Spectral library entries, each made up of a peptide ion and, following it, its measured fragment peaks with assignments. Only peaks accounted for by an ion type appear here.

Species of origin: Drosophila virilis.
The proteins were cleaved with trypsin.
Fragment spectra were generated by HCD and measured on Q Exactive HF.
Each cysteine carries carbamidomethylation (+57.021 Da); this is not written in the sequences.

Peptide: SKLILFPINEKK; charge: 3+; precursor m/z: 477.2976
120.081|100 imm. F
129.102|44 y1-18
130.087|6 y1-17
147.113|9 y1
216.134|7 b2
275.207|4 y2
311.206|4 b3-18
329.220|3 b3
364.719|17 y6(2+)
442.303|13 b4
454.231|3 internal PINE
501.269|3 y4-17
518.296|17 y4
555.388|17 b5
631.372|14 y5
702.457|11 b6
728.433|35 y6
Estimated probability: 99%

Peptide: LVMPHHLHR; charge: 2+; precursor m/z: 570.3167
86.097|18 imm. L/I
104.053|15 imm. M
110.072|8 imm. H
175.119|38 y1
185.166|62 a2
213.160|63 b2
235.119|18 internal PH
312.179|20 y2
350.193|46 y5(2+)
398.720|51 y6(2+)
425.263|20 y3
562.321|49 y4
796.437|100 y6
927.477|9 y7
Estimated probability: 99%

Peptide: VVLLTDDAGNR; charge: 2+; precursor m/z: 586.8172
86.097|56 imm. L/I
171.149|87 a2
175.119|12 y1
185.166|4 internal VL-28
199.145|94 b2
213.159|9 internal VL
227.176|10 internal LL
312.228|34 b3
417.220|36 y4
422.199|5 y8-18(2+)
478.746|2 y9-18(2+)
532.248|25 y5
647.277|23 y6
731.298|3 y7-17
748.322|100 y7
861.406|57 y8
956.482|3 y9-18
974.493|77 y9
Estimated probability: 99%

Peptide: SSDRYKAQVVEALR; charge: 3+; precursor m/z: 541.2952
112.087|6 imm. R-17
136.076|12 imm. Y
158.092|6 y1-17
175.119|40 y1
359.241|41 y3
395.697|27 b7-18(2+)
398.740|8 y7-18(2+)
404.699|11 b7(2+)
446.203|9 b4
468.727|7 b8(2+)
488.282|80 y4
518.271|8 b9(2+)
535.624|11 precursor-17(3+)
587.353|100 y5
609.270|12 b5
686.426|77 y6
737.355|13 b6
814.473|12 y7
936.459|8 b8
Estimated probability: 99%

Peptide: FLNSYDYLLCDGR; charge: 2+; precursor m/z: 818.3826
120.081|100 imm. F
136.076|21 imm. Y
232.142|22 y2
233.166|32 a2
261.161|18 b2
507.198|20 y4
620.287|19 y5
896.437|34 y7
1011.468|24 y8
1375.590|25 y11
Estimated probability: 90%

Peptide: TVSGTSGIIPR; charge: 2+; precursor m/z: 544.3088
86.097|22 imm. L/I
112.088|2 imm. R-17
173.129|100 a2
175.120|4 y1
201.124|23 b2
255.144|3 y2-17
272.172|9 y2
385.258|4 y3
535.300|2 precursor-18(2+)
555.366|4 y5
642.395|14 y6
743.434|3 y7
800.459|13 y8
869.484|4 y9-18
887.497|77 y9
Estimated probability: 99%